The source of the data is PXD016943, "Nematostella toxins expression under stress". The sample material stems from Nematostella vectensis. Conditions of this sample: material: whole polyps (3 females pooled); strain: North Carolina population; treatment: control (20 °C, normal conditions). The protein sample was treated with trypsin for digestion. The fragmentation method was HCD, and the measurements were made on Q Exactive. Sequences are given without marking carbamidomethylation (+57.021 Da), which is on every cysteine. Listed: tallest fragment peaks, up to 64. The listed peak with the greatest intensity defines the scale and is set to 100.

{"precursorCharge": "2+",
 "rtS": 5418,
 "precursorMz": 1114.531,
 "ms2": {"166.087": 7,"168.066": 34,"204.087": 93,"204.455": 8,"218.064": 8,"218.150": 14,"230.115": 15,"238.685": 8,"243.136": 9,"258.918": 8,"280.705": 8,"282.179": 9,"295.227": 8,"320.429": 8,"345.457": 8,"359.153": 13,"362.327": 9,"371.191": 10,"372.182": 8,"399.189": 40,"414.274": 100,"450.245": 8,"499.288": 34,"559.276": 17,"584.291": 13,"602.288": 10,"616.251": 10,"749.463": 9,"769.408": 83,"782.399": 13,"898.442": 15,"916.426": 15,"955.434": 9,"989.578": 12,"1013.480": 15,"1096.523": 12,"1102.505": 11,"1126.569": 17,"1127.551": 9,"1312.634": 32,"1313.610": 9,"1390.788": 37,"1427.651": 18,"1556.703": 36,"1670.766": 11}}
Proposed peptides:
#1 LSTQELEDGEIDEPEEPVAK, probability 0.99
Modifications: none
Chemical formula: C94H150N22O40
Monoisotopic mass: 2227.0380 Da
Cleavages seen: 10 of 19
Source protein: Poly(A)-specific ribonuclease RNA-binding domain-containing protein (NEMVEDRAFT_v1g205373, A7S1J3)
Protein positions: 610-629
Species: Nematostella vectensis
Measured neutral mass: 2227.047 Da
Order not fixed by the main ion series: L1-E5, L6-E7, G9-E10, P17-V18, A19-K20
Fragment ions: 218.150: y2 +AK; 414.274: y4 +PV; 769.408: y7 +PEE; 898.442: y8 +E; 1013.480: y9 +D; 1126.569: y10 +I; 1312.634: y12 +GE; 1427.651: y13 +D; 559.276: b5; 916.426: b8 +LED; 1102.505: b10 +GE; 1556.703: b14; 955.434: b9-H2O; 230.115: TQ internal; 243.136: EL internal; 371.191: QEL internal